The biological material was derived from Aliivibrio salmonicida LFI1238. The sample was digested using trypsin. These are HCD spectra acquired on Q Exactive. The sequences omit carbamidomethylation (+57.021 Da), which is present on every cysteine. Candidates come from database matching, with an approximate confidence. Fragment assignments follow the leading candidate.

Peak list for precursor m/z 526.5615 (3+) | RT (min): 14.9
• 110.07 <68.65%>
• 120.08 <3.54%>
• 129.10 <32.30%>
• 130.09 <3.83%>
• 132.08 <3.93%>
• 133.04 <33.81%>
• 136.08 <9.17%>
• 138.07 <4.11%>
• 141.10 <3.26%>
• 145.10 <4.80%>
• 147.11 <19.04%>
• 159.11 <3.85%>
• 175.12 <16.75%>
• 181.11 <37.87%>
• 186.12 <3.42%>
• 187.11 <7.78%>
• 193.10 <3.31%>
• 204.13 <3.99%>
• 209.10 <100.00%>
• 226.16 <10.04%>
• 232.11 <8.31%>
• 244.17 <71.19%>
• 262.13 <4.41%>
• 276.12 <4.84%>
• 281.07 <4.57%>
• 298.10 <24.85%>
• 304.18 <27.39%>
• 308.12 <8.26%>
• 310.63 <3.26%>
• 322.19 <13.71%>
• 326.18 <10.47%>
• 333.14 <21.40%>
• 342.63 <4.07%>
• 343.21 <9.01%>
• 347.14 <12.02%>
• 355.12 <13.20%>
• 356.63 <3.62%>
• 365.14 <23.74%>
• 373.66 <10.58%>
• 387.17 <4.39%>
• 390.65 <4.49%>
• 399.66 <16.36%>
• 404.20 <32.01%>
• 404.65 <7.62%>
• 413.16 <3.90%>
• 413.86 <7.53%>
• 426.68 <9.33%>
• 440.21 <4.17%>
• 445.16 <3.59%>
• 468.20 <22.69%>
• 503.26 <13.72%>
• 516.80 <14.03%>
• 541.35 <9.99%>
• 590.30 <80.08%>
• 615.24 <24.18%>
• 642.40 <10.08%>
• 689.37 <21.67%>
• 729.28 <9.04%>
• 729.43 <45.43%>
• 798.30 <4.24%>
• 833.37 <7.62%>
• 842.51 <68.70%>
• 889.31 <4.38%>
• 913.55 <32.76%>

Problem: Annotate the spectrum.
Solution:
imm(H): 110.07
y_1-H2O: 129.10
y_1-NH3: 130.09
a_1: 133.04
y_1: 147.11
internal VS-CO: 159.11
internal VS: 187.11
y_2-H2O: 226.16
y_2: 244.17
b_2: 298.10
b_5^2: 308.12
internal CVS: 347.14
b_3: 355.12
b_6-NH3^2: 356.63
b_6^2: 365.14
y_3-NH3: 387.17
y_3: 404.20
a_4: 440.21
b_7^2: 445.16
b_4: 468.20
y_4: 503.26
y_5: 590.30
b_5: 615.24
y_6: 689.37
b_6: 729.28
b_7: 889.31

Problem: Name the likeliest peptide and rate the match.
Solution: CHGIM(+15.99)NCVSVCPK
How sure: very strong
Likely co-fragmented peptide: HAISTVVPAR, 2+, precursor 525.81. Ions: y_1 175.12, b_2 209.10, b_3 322.19, y_3 343.21, y_5 541.35, y_6 642.40, y_7 729.43, y_8 842.51, y_9 913.55